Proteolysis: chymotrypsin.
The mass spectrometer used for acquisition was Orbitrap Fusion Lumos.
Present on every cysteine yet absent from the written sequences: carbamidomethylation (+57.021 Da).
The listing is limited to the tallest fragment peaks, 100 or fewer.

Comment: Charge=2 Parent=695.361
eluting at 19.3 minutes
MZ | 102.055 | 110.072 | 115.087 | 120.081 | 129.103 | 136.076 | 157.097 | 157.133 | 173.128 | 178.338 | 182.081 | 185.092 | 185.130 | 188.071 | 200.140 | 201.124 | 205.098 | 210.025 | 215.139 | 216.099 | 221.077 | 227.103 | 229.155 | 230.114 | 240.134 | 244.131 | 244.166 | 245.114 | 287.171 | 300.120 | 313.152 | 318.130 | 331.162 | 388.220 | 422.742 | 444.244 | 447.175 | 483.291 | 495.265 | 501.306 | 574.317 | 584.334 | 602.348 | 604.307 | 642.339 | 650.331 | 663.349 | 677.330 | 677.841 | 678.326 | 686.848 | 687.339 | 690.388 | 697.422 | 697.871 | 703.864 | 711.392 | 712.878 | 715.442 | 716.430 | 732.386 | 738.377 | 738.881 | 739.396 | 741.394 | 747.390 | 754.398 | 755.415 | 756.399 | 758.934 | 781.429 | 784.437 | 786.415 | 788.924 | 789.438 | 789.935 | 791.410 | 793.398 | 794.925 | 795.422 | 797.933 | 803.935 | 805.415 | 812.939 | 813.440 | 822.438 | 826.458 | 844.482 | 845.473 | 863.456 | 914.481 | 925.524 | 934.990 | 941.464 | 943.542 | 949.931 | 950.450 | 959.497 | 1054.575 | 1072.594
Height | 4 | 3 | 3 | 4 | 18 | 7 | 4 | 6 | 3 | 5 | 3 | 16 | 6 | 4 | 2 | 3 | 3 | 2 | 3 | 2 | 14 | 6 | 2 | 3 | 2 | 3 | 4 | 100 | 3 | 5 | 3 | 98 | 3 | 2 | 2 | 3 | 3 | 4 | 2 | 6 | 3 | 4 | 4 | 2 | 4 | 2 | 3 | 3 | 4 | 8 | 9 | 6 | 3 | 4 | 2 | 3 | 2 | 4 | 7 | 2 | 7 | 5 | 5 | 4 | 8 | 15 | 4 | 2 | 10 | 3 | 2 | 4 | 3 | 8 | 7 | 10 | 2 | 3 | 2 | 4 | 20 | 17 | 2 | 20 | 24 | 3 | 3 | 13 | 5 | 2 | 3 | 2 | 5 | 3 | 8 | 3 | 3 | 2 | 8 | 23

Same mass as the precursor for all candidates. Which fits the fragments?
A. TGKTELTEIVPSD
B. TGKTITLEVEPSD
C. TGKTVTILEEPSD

Option B: TGKTITLEVEPSD. Matching b and y ions: 5 for A, 12 for B and 7 for C.

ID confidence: firm, 99%
Fragment annotation:
102.055 Imm-E
221.077 y2+
287.171 b3+
300.120 y3-H2O+
318.130 y3+
388.220 b4+
422.742 b8++
447.175 y4+
483.291 b5-H2O+
501.306 b5+
584.334 b6-H2O+
602.348 b6+
686.848 p-NH3++
697.422 b7-H2O+
715.442 b7+
826.458 b8-H2O+
844.482 b8+
925.524 b9-H2O+
943.542 b9+
1054.575 b10-H2O+
1072.594 b10+